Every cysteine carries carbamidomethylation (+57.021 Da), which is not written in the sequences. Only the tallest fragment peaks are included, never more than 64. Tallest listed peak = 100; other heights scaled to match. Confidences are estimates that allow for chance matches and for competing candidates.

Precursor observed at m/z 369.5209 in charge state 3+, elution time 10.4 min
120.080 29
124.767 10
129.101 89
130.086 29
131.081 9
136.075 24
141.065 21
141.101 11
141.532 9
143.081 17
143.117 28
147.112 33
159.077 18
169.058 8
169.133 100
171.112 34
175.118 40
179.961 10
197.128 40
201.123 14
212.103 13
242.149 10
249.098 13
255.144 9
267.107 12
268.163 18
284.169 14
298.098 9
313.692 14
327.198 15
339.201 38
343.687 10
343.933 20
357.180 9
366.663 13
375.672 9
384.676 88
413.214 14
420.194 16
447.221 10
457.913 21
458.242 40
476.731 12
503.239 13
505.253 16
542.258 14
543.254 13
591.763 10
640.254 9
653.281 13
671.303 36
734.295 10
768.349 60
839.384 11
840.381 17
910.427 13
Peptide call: PVAAPEEHEK (very strong, 99%)
Formula: C48H75N13O17 | Error: +0.4 ppm | Share of listed intensity explained: 61% | Bonds covered: 8 of 9 | Protein match: GHMP kinase C-terminal domain-containing protein (mvk-1, A0A8S4QB65) | Organism: Caenorhabditis elegans | Observed mass: 1105.541 Da | Residues the ladder does not order: H8-E9
Fragment matches: a2 = 169.13, y1-H2O = 129.10, y6++ = 384.68, y6 = 768.35, b2 = 197.13, b4 = 339.20, y5 = 671.30, internal VA = 171.11, y1 = 147.11, y1-NH3 = 130.09, internal VA-CO = 143.12, b3 = 268.16, internal AA = 143.08, y9++ = 505.25, y7++ = 420.19, y3 = 413.21, y4 = 542.26, y5-H2O = 653.28, internal EH-H2O = 249.10, y8 = 910.43, internal EH = 267.11, y7 = 839.38, internal VAA = 242.15, y6-H2O++ = 375.67

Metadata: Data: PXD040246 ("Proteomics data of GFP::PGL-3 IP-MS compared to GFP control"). The sample was prepared from Caenorhabditis elegans. The sample: material: embryos; treatment: heat stress (26 °C); extract: GFP-Trap immunoprecipitation. Digestion enzyme: trypsin. Instrument: Orbitrap Exploris 480 (fragmentation by HCD).